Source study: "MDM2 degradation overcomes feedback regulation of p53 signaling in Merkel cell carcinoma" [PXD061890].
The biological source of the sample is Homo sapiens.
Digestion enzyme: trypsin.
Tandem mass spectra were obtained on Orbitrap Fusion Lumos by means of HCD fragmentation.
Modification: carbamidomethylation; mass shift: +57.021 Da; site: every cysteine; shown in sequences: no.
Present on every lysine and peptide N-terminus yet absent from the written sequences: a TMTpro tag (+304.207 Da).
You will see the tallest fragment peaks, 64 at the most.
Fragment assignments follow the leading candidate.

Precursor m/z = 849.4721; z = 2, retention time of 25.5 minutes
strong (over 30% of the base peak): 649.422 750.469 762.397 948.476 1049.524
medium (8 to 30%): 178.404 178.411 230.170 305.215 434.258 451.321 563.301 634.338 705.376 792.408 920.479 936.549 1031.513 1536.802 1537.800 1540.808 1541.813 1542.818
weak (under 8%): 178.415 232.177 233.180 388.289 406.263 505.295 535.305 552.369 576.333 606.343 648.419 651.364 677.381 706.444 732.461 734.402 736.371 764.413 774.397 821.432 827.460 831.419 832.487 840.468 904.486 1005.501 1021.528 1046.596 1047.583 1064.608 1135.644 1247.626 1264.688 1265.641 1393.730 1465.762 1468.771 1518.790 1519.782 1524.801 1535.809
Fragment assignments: tag ion 305.215 | a1+ 406.263 | b1+ 434.258 | y1+ 451.321 | a2+ 535.305 | y2+ 552.369 | b2+ 563.301 | a3+ 606.343 | b3+ 634.338 | y3+ 649.422 | y4-H2O+ 732.461 | a4+ 734.402 | y4+ 750.469 | b4+ 762.397 | precursor-H2O++ 840.468 | a5+ 920.479 | y5+ 936.549 | b5+ 948.476 | a6+ 1021.528 | b6-H2O+ 1031.513 | y6-H2O+ 1046.596 | y6-NH3+ 1047.583 | b6+ 1049.524 | y6+ 1064.608 | y7+ 1135.644 | b8+ 1247.626 | y8+ 1264.688
ID: EEAQWTPTK
Assignment confidence: 99%
Chemical formula: C64[13C]14H122N14[15N]4O23
Precursor error: +0.9 ppm
Intensity explained: 65%
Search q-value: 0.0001
Taxon: Homo sapiens
Measured neutral mass: 1696.930 Da
Order not fixed by the main ion series: none